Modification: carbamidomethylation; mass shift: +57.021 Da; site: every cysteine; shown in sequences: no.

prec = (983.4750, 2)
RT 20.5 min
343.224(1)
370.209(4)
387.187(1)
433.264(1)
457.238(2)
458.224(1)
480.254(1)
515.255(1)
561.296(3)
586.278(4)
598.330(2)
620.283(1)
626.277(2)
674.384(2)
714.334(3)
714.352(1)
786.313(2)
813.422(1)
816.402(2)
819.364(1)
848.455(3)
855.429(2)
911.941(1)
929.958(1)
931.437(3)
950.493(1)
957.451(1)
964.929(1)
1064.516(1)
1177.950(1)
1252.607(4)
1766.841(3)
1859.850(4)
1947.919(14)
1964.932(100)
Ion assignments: 561.296 y5, 674.384 y6 +L, 848.455 y8 +SS, 1064.516 y10 +DT, 1252.607 y12 +TS, 855.429 y16^2+, 1766.841 y17 +G, 370.209 b4, 457.238 b5 +S, 586.278 b6 +E, 714.334 b7 +Q
First choice: AQGLSEQTSDTSSLESVAR
Match probability: 99%
Close rivals: n/a
Elemental formula: C78H132N24O35; Theoretical neutral mass: 1964.9287 Da; Precursor error: +3.4 ppm; Matched intensity: 17%; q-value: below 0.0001; Protein's organism: Mus musculus; Neutral mass: 1964.935 Da; Residues the ladder does not order: A1-Q2, T8-S9, D10-T11, E15-R19

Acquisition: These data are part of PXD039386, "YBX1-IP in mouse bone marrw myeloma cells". Derived from Mus musculus. The proteins were cleaved with trypsin. Spectra from Q Exactive HF, fragmentation method CID.